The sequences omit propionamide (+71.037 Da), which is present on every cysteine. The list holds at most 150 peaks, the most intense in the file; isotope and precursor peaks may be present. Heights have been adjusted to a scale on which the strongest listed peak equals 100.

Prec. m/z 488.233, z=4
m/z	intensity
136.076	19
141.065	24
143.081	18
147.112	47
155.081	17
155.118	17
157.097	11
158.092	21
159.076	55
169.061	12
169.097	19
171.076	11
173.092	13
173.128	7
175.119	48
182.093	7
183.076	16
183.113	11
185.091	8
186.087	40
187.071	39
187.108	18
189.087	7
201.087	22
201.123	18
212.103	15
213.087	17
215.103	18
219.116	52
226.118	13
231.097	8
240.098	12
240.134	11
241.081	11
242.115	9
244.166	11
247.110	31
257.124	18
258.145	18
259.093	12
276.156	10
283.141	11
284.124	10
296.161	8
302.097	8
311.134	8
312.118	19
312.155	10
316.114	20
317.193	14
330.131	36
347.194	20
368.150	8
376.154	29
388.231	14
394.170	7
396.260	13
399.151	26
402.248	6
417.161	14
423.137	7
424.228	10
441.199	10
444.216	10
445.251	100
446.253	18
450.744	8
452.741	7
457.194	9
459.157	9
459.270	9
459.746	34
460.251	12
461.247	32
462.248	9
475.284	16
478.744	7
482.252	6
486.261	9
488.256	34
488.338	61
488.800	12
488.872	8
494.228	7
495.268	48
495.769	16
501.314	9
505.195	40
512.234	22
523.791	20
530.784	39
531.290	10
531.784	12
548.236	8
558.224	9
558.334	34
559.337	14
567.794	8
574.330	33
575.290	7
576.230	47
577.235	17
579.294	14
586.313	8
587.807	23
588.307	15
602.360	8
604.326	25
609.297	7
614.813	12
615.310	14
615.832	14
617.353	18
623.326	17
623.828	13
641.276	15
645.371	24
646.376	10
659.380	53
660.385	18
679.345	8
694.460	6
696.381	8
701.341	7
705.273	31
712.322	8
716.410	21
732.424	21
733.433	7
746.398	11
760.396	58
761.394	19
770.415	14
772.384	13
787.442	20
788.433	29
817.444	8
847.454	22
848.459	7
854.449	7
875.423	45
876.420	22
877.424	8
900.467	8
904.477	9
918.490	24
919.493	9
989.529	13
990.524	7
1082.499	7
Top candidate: M[Oxidation]VEEAEANAAADKEKAEK
P(correct): 99%
Chemical formula: C79H132N22O33S; Share of listed intensity explained: 36%; Cleavages seen: 16 of 17; From protein: Chaperone protein DnaK (dnaK, R9ZRZ3); Position in protein: 509-526; Stretches of unproven order: M1-V2
Fragment assignments: [(147.112, "y1+"), (276.156, "y2+"), (347.194, "y3+"), (475.284, "y4+"), (604.326, "y5+"), (732.424, "y6+"), (847.454, "y7+"), (424.228, "y7++"), (918.490, "y8+"), (459.746, "y8++"), (989.529, "y9+"), (495.268, "y9++"), (530.784, "y10++"), (587.807, "y11++"), (623.326, "y12++"), (247.110, "b2+"), (376.154, "b3+"), (505.195, "b4+"), (576.230, "b5+"), (705.273, "b6+"), (258.145, "y2-H2O+"), (586.313, "y5-H2O+"), (900.467, "y8-H2O+"), (450.744, "y8-H2O++"), (486.261, "y9-H2O++"), (579.294, "y11-NH3++"), (614.813, "y12-NH3++"), (679.345, "y13-NH3++"), (183.113, "b2-CH4SO+"), (312.155, "b3-CH4SO+"), (441.199, "b4-CH4SO+"), (512.234, "b5-CH4SO+"), (558.224, "b5-H2O+"), (641.276, "b6-CH4SO+"), (219.116, "a2+"), (548.236, "a5+"), (257.124, "int ANA"), (312.118, "int EEA-H2O"), (330.131, "int EEA"), (460.251, "y8++ isotope"), (495.769, "y9++ isotope"), (531.290, "y10++ isotope"), (577.235, "b5+ isotope"), (588.307, "y11++ isotope"), (615.310, "y12-NH3++ isotope"), (623.828, "y12++ isotope"), (733.433, "y6+ isotope"), (848.459, "y7+ isotope"), (919.493, "y8+ isotope"), (990.524, "y9+ isotope")]

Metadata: Sample conditions: method: Q Exactive HF. The sample was digested using trypsin. The data were collected using HCD fragmentation.